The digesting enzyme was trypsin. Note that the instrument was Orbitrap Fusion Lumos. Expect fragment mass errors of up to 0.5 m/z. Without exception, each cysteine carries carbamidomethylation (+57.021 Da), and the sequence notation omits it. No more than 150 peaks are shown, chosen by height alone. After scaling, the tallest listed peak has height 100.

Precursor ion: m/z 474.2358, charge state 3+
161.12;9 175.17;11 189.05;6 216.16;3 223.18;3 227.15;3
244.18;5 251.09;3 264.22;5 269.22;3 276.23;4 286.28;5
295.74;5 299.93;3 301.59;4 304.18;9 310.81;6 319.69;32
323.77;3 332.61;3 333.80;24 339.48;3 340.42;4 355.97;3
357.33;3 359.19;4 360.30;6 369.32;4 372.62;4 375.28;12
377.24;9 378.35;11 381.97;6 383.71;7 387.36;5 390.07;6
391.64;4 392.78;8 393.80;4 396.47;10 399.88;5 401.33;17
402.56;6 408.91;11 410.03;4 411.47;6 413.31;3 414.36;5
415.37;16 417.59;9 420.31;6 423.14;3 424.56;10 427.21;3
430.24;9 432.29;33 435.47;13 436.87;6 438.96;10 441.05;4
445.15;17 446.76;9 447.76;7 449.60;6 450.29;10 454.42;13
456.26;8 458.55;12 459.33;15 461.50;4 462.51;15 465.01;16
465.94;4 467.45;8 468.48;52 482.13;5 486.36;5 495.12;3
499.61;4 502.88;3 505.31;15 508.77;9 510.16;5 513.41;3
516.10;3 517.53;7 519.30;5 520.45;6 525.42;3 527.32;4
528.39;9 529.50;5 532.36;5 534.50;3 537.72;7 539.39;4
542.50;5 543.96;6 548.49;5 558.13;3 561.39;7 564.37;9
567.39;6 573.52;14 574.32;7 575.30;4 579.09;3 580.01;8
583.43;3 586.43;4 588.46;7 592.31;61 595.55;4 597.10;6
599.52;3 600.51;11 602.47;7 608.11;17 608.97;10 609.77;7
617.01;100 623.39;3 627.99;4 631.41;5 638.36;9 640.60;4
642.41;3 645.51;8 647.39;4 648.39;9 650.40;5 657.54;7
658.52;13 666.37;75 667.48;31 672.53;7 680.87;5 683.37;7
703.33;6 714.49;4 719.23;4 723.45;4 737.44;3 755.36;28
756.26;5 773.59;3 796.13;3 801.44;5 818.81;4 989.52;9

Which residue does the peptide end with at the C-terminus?
Arginine (R)

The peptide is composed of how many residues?
Its length is 12 residues.

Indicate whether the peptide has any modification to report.
No, there is none to report.

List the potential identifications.
STSRPHYSQTTR
ID confidence: 0.99

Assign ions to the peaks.
161.12 a2
175.17 y1
333.80 b6++
377.24 y3
378.35 y6++
415.37 b7++
432.29 b4
446.76 y7++
468.48 p-H2O+++
505.31 y4
564.37 b10-H2O++ or y9-H2O++
573.52 y9++ or b10++
592.31 y5
617.01 y10++
648.39 b6-H2O
658.52 y11-H2O++
666.37 b6
755.36 y6
756.26 y6 isotope
989.52 y8

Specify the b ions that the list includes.
b4, b6 and b7.

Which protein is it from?
Glutamate receptor-interacting protein 1 isoform X1 (GRIP1, A0ABM5GFV2), residues 988 to 999.

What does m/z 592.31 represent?
The peak at m/z 592.31 is assigned to y5, which represents the last 5 residues (SQTTR), charge 1+.

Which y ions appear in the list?
y1, y3, y4, y5, y6, y7, y8 and y10.